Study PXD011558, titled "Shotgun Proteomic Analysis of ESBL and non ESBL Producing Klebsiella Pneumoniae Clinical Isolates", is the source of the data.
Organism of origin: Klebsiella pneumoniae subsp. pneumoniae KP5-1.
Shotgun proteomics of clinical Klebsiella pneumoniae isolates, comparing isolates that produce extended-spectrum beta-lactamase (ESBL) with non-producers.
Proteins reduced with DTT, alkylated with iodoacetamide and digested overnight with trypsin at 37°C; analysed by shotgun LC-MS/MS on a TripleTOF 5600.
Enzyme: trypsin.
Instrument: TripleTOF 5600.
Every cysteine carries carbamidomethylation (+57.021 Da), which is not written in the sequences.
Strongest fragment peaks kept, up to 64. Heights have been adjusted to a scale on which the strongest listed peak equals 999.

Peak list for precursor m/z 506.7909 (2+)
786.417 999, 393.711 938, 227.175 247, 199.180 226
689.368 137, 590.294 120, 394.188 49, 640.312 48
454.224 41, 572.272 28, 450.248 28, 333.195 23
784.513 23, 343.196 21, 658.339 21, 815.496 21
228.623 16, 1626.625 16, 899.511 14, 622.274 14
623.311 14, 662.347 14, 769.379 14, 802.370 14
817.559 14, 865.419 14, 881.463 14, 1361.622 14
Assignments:
y2	333.195
y4	590.294
y5	689.368
y6	786.417
y6++	393.711
y7	899.511
y7++	450.248
b2	227.175
y4-H2O	572.272
y6-NH3	769.379
y7-H2O	881.463
a2	199.180
int(PVEQ)	454.224
int(PVEQW)	640.312
Suggested sequence: LLPVEQWK (99%)
Intensity explained: 92% | Backbone bonds with an ion: 5 of 7 | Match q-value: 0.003 | Protein: Xanthine-guanine phosphoribosyltransferase (gpt, A6T532) | Position in protein: 23-30 | Organism: Klebsiella pneumoniae